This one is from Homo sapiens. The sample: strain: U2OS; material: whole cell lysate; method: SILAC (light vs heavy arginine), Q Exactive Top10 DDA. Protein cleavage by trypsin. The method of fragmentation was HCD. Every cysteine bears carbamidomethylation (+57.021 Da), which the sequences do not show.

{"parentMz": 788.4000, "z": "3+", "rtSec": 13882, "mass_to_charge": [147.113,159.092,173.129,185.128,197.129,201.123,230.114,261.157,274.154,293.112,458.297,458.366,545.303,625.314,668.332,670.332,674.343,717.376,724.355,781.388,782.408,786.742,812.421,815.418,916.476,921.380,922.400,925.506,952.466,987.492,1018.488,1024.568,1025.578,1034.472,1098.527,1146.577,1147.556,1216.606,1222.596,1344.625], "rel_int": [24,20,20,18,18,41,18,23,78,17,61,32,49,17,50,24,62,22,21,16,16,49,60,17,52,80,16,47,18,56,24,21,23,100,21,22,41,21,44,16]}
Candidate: ERDVYEELLTQAEIQ[Deamidated]GNINK
Chance of being right: 90%
Close rivals: none found
Modified residues: deamidation on Q15
Chemical formula: C101H163N27O38
Share of listed intensity explained: 43%
Bond coverage: 9 of 19
From protein: Ras GTPase-activating-like protein IQGAP1 (IQGAP1, P46940)
Protein positions: 283-302
Taxon: Homo sapiens
Identified fragments: 147.113 is y1+, 261.157 is y2+, 545.303 is y5+, 674.343 is y6+, 916.476 is y8+, 987.492 is y9+, 1216.606 is y11+, 921.380 is b7+, 1034.472 is b8+, 1147.556 is b9+, 724.355 is b12++, 1098.527 is y10-NH3+, 230.114 is internal-TQ, 293.112 is internal-YE